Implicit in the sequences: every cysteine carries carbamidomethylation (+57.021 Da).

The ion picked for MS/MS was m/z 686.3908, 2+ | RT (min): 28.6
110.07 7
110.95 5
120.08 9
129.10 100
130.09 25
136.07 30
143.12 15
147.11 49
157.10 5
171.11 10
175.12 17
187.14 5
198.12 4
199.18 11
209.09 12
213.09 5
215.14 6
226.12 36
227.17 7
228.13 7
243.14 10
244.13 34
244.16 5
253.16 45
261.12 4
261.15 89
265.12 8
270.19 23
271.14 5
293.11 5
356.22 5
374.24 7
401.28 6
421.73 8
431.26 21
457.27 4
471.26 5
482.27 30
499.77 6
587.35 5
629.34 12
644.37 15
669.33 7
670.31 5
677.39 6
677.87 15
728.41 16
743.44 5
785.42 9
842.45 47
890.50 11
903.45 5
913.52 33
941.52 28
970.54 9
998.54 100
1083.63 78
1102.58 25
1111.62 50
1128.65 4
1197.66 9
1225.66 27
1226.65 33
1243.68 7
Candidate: IRPDFVGGVGINK
Confidence in the match: 0.99
Elemental formula: C62H102N18O17 | Calculated mass: 1370.7670 Da
Fragment ions:
120.08	immonium F
129.10	y1-H2O
130.09	y1-NH3
143.12	int GI-CO
147.11	y1
157.10	int VG
171.11	int GI
213.09	int PD
228.13	int IN
243.14	y2-H2O
244.13	y2-NH3
253.16	b2-NH3
261.15	y2
270.19	b2
271.14	int GGVG
356.22	y3-H2O
374.24	y3
421.73	b8 2+
431.26	y4
471.26	b9 2+
482.27	b4
499.77	b10 2+
587.35	y6
629.34	b5
644.37	y7
677.39	p-H2O 2+
677.87	p-NH3 2+
728.41	b6
743.44	y8
785.42	b7
842.45	b8
890.50	y9
913.52	a9
941.52	b9
970.54	a10
998.54	b10
1083.63	a11
1102.58	y11
1111.62	b11
1197.66	a12
1225.66	b12

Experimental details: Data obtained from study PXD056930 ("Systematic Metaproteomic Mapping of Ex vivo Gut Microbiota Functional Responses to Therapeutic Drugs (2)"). Recorded for this sample: organism: human gut metagenome; material: feces (ex vivo cultured gut microbiota). Protease: trypsin. Fragmentation was carried out by HCD, with Orbitrap Exploris 480 as the instrument.